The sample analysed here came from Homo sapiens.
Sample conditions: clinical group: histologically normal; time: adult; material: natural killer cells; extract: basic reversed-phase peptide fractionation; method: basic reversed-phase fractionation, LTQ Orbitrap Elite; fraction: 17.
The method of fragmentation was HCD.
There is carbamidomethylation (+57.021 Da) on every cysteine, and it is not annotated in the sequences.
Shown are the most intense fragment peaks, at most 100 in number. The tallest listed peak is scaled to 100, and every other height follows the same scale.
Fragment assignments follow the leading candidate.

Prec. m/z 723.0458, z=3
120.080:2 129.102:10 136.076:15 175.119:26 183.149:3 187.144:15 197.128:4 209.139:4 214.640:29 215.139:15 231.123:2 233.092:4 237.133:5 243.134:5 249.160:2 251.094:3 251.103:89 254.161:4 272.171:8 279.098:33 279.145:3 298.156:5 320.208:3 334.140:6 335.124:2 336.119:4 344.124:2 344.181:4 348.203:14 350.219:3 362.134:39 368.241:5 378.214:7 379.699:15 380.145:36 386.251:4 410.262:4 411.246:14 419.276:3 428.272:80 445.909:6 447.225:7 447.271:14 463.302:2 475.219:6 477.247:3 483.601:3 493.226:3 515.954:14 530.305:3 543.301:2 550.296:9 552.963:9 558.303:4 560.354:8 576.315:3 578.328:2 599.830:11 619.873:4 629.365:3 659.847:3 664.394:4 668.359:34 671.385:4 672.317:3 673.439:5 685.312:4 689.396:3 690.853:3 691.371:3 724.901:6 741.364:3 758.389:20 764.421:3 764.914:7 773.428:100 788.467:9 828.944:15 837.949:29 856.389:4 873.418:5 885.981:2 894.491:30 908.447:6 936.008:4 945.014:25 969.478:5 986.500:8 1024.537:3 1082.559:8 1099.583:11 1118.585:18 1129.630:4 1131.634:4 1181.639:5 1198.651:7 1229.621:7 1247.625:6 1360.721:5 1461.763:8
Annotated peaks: 175.119 y1 +R, 428.272 y3 +PR, 214.640 y3++, 543.301 y4 +D, 758.389 y6 +SQ, 379.699 y6++, 873.418 y7 +D, 986.500 y8 +L, 1099.583 y9 +L, 550.296 y9++, 1198.651 y10 +V, 599.830 y10++, 668.359 y11++ +H, 724.901 y12++ +L, 773.428 y13++ +P, 837.949 y14++ +E, 894.491 y15++ +L, 945.014 y16++ +T, 279.098 b2 +DY, 380.145 b3 +T, 493.226 b4 +L, 410.262 y3-H2O, 411.246 y3-NH3, 741.364 y6-NH3, 856.389 y7-NH3, 1082.559 y9-NH3, 659.847 y11-NH3++, 764.421 y13-H2O++, 764.914 y13-NH3++, 828.944 y14-H2O++, 885.981 y15-NH3++, 936.008 y16-H2O++, 362.134 b3-H2O, 475.219 b4-H2O, 251.103 a2, 187.144 int TL-CO, 197.128 int TL-H2O, 209.139 int HV-CO, 215.139 int TL, 237.133 int HV, 243.134 int LE, 254.161 int PR, 344.181 int TLE, 348.203 int PLH, 350.219 int LHV, 447.271 int PLHV, 463.302 int LHVL, 477.247 int EPLH, 560.354 int PLHVL, 673.439 int PLHVLL, 136.076 immonium Y
Sequences that fit: {"DYTLEPLHVLLDSQDPRR": "confident, 99%"}
Modifications: none
Formula: C95H151N27O31
Theoretical neutral mass: 2166.1069 Da
Intensity explained: 78%
Bonds covered: 14 of 17
Observed mass: 2166.116 Da
Order not fixed by the main ion series: D1-Y2, S13-Q14, P16-R17